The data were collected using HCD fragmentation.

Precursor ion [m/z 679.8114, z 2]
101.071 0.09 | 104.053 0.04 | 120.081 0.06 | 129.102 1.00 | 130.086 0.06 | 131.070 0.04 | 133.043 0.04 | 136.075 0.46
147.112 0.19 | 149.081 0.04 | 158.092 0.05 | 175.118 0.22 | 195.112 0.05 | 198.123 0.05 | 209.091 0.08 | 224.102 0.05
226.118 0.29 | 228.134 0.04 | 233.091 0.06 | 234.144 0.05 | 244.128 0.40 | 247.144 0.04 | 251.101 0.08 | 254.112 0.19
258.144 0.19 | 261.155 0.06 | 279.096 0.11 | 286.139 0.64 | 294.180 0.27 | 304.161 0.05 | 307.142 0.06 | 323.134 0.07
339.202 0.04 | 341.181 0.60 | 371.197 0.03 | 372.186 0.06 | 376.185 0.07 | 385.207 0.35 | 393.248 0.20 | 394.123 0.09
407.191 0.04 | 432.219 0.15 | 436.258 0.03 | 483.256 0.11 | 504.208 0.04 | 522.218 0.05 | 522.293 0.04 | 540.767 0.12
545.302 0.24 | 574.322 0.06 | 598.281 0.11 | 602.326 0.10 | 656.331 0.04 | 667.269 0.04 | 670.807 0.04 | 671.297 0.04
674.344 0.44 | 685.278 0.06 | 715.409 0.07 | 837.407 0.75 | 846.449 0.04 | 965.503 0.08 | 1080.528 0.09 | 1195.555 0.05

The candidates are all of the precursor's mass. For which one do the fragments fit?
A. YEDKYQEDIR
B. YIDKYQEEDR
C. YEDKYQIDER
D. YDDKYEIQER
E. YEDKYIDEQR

D
In terms of matched b and y ions, the counts are 3 for A, 3 for B, 4 for C, 16 for D and 4 for E.

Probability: 99%
Peak labels: 101.071 = Q immonium | 136.075 = Y immonium | 158.092 = y1-NH3 | 175.118 = y1 | 251.101 = a2 | 279.096 = b2 | 304.161 = y2 | 394.123 = b3 | 407.191 = internal DKY | 432.219 = y3 | 483.256 = y7(2+) | 504.208 = b4-H2O | 522.218 = b4 | 540.767 = y8(2+) | 545.302 = y4 | 598.281 = y9(2+) | 656.331 = y5-H2O | 667.269 = b5-H2O | 670.807 = parent-H2O(2+) | 671.297 = parent-NH3(2+) | 674.344 = y5 | 685.278 = b5 | 837.407 = y6 | 965.503 = y7 | 1080.528 = y8 | 1195.555 = y9